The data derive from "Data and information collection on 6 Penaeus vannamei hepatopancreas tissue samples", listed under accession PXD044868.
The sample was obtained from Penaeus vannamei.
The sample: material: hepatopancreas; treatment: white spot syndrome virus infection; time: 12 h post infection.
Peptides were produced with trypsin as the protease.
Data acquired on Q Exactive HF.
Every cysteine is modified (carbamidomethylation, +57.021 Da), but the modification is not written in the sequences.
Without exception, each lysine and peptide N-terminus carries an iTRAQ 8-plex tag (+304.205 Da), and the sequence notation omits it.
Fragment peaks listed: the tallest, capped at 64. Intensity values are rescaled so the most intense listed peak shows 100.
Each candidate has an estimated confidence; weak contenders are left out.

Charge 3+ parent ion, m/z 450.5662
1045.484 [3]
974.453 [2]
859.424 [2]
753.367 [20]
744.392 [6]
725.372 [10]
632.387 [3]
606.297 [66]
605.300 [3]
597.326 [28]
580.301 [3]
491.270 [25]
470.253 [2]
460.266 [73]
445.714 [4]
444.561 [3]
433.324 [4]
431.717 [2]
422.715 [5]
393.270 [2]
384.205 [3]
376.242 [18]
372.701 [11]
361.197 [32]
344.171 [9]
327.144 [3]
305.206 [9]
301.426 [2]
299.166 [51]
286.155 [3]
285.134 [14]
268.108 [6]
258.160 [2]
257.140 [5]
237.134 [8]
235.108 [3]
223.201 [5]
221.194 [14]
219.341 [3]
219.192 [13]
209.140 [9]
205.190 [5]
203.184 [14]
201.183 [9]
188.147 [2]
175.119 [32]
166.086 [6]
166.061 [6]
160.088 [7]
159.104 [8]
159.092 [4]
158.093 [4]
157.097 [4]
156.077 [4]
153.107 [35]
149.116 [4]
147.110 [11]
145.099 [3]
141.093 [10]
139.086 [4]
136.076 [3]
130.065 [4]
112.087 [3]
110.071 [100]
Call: ADDFHVWR
Chance of being right: 0.99
Other candidates: nothing close
Error: -4.7 ppm
Intensity explained: 71%
Bonds covered: 7 of 7
Termini: one end was not made by the enzyme
Order taken from the database: none
Fragment matches:
1045.484 [3] [unassigned]
974.453 [2] [y_7+]
859.424 [2] [y_6+]
753.367 [20] [b_4+]
744.392 [6] [y_5+]
725.372 [10] [a_4+]
632.387 [3] [unassigned]
606.297 [66] [b_3+]
605.300 [3] [unassigned]
597.326 [28] [y_4+]
580.301 [3] [y_4-NH3+]
491.270 [25] [b_2+]
470.253 [2] [unassigned]
460.266 [73] [y_3+]
445.714 [4] [b_5++]
444.561 [3] [precursor-H2O+++]
433.324 [4] [unassigned]
431.717 [2] [unassigned]
422.715 [5] [unassigned]
393.270 [2] [unassigned]
384.205 [3] [int. FHV]
376.242 [18] [b_1+]
372.701 [11] [y_5++]
361.197 [32] [y_2+]
344.171 [9] [y_2-NH3+]
327.144 [3] [unassigned]
305.206 [9] [unassigned]
301.426 [2] [unassigned]
299.166 [51] [y_4++]
286.155 [3] [int. VW]
285.134 [14] [int. FH]
268.108 [6] [unassigned]
258.160 [2] [int. VW-CO]
257.140 [5] [int. FH-CO]
237.134 [8] [int. HV]
235.108 [3] [unassigned]
223.201 [5] [unassigned]
221.194 [14] [unassigned]
219.341 [3] [unassigned]
219.192 [13] [unassigned]
209.140 [9] [int. HV-CO]
205.190 [5] [unassigned]
203.184 [14] [unassigned]
201.183 [9] [unassigned]
188.147 [2] [unassigned]
175.119 [32] [y_1+]
166.086 [6] [unassigned]
166.061 [6] [unassigned]
160.088 [7] [unassigned]
159.104 [8] [unassigned]
159.092 [4] [imm(W)]
158.093 [4] [y_1-NH3+]
157.097 [4] [unassigned]
156.077 [4] [unassigned]
153.107 [35] [unassigned]
149.116 [4] [unassigned]
147.110 [11] [unassigned]
145.099 [3] [unassigned]
141.093 [10] [unassigned]
139.086 [4] [unassigned]
136.076 [3] [unassigned]
130.065 [4] [unassigned]
112.087 [3] [imm(R-NH3)]
110.071 [100] [imm(H)]